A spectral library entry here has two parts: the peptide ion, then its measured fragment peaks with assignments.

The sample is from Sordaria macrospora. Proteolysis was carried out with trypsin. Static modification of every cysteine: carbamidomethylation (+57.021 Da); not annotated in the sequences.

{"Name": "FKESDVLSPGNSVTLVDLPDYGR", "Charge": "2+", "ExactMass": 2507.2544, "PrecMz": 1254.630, "mass_to_charge": [175.118,196.727,204.087,232.141,276.170,286.140,302.136,332.109,385.170,395.204,405.214,413.169,415.221,431.180,460.207,492.246,510.231,526.251,541.259,544.264,559.274,561.275,587.269,589.255,607.280,678.347,688.332,706.342,720.367,759.389,774.412,789.379,791.438,793.378,801.408,819.423,835.396,861.440,878.463,883.463,888.447,906.459,934.457,1047.545,1048.563,1148.606,1149.583,1174.581,1175.561,1247.654,1318.701,1332.647,1334.698,1335.680,1343.688,1360.664,1361.687,1449.747,1505.750,1575.814,1585.798,1602.809,1604.790,1672.833,1673.867,1689.852,1690.846,1771.882,1785.906,1788.893,1802.968,1803.924,1804.881,1900.985,1901.998,1902.944,2017.051,2104.036,2114.070,2233.075,2490.244], "i": [33,31,53,33,77,20,21,20,13,330,59,10,13,21,11,39,14,12,15,21,13,19,18,16,553,34,33,150,698,20,15,14,22,33,16,225,225,13,20,14,71,362,143,57,34,114,91,15,20,40,83,13,54,68,13,15,17,20,96,41,23,999,110,45,67,253,505,18,18,98,133,313,26,61,219,20,20,57,52,24,127], "ion": ["y1","","","y2","b2","","SDV internal","ESD internal","","y3","b3","","SDVL internal","ESDV internal","KESD internal","b4","y4","","","","","","","b5-H2O","b5","a6","b6-H2O","b6","y6","","","","","","b7-H2O","b7","y7","","a8","","b8-H2O","b8","y8","y9","","y10","","b11","","y11","","","y12","","","b13","","","y14","","y15-NH3","y15","","y16-NH3","b16","y16","y16 iso1","b17-NH3","y17-NH3","b17","","","","","b18","","y19","y20","b20","y21",""]}
Estimated confidence: 99%

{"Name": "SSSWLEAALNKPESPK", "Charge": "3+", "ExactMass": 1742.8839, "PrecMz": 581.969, "mass_to_charge": [120.079,126.489,126.499,129.102,130.065,130.086,132.080,136.075,147.077,147.113,157.061,159.091,170.060,171.113,175.071,175.089,175.120,183.076,183.113,185.165,187.086,199.108,200.141,203.086,211.107,215.139,217.136,221.128,226.119,226.154,228.134,243.132,244.093,244.166,246.123,255.148,256.108,257.124,258.161,272.123,272.174,274.119,300.170,314.134,314.171,331.197,339.201,385.208,387.201,410.238,420.186,428.249,430.170,459.726,468.732,492.782,503.288,504.261,527.797,528.305,556.275,557.293,583.813,592.318,592.821,614.297,631.347,648.858,649.364,651.325,669.350,685.386,700.418,713.415,730.366,733.386,738.359,742.396,785.915,799.432,811.444,839.410,842.391,849.393,860.467,892.441,895.481,912.509,936.459,964.532,983.552,1037.559,1054.588,1055.602,1166.594,1183.611,1184.634,1296.688,1297.702,1455.445], "i": [214,48,40,328,264,82,152,273,598,184,273,896,43,80,418,117,88,39,132,65,225,158,52,65,123,182,49,42,137,73,156,297,259,417,490,63,68,335,39,94,330,731,111,45,138,211,41,73,48,44,50,124,51,39,324,54,39,65,166,249,49,999,161,165,403,44,68,253,458,206,39,310,57,176,85,43,452,245,201,578,60,283,61,68,60,50,58,390,846,70,477,58,347,493,55,157,484,43,133,48], "ion": ["","","","y1-H2O","","y1-NH3","","","a2","y1","b2-H2O","imm W","","","b2","","","","","","","","","","","","","","","y2-H2O","","","b3-H2O","y2","","","","","","EAA internal","","","","PES internal","y3-NH3","y3","","LEAA internal","SWL internal","","","","b4-H2O","","","","","","y10^2","","","y5","","y11^2","","","","y12^2","","","","y6","","","","y13-NH3^2","","","","y7","","","","","","","y8-NH3","y8","","","y9","y10-NH3","y10","","y11-NH3","","","","",""]}
Estimated confidence: 98%